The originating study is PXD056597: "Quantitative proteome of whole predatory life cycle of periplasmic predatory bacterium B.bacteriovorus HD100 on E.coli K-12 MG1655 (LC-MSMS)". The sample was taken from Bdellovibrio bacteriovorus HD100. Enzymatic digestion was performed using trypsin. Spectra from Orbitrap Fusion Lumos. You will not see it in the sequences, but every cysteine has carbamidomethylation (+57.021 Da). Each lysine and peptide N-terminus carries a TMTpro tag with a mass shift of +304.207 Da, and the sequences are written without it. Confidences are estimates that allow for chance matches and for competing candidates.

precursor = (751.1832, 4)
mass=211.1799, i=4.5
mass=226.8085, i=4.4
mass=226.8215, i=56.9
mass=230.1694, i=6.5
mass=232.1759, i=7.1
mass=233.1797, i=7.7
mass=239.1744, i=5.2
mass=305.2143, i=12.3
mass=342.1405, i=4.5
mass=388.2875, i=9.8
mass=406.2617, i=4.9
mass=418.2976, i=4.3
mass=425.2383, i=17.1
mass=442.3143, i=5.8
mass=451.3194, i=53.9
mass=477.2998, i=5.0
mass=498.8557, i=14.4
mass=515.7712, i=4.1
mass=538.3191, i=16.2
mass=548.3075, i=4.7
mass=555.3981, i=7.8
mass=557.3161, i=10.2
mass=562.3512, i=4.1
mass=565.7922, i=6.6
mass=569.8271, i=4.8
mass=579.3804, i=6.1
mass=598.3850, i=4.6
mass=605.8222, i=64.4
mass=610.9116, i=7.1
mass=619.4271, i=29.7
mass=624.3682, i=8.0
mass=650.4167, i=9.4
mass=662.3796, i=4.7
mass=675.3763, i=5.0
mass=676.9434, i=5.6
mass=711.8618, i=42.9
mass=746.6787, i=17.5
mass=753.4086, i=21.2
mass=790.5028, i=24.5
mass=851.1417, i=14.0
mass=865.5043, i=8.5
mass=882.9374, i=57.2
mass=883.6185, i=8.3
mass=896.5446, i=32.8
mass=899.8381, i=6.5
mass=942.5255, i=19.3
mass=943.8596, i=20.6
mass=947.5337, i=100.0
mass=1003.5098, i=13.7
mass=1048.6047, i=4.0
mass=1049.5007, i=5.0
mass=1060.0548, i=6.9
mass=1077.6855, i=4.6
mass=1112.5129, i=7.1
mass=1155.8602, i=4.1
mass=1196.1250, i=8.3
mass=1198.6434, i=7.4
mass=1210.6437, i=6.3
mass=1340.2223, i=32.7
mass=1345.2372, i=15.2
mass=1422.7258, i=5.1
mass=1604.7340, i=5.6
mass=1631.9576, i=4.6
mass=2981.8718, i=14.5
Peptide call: TAFEVSRDPDNLDQLLKK [99%]
Mods: only the fixed ones
Formula: C115[13C]21H224N28[15N]6O40
Monoisotopic mass: 3000.7066 Da
Share of listed intensity explained: 50%
Order taken from the database: V5-R7, P9-D10, N11-L12
Interpreted peaks:
305.2143,cleaved tag
406.2617,b1
442.3143,y2^2
451.3194,y1
477.2998,b2
498.8557,y3^2
548.3075,b7^2
555.3981,y4^2
605.8222,b8^2
610.9116,y5-NH3^2
619.4271,y5^2
624.3682,b3
676.9434,y6^2
711.8618,b10^2
746.6787,prec-H2O^4
753.4086,b4
790.5028,y8^2
851.1417,b17^3
882.9374,b13^2
883.6185,y2
896.5446,y10^2
1003.5098,b15^2
1060.0548,b16^2
1210.6437,b8
1422.7258,b10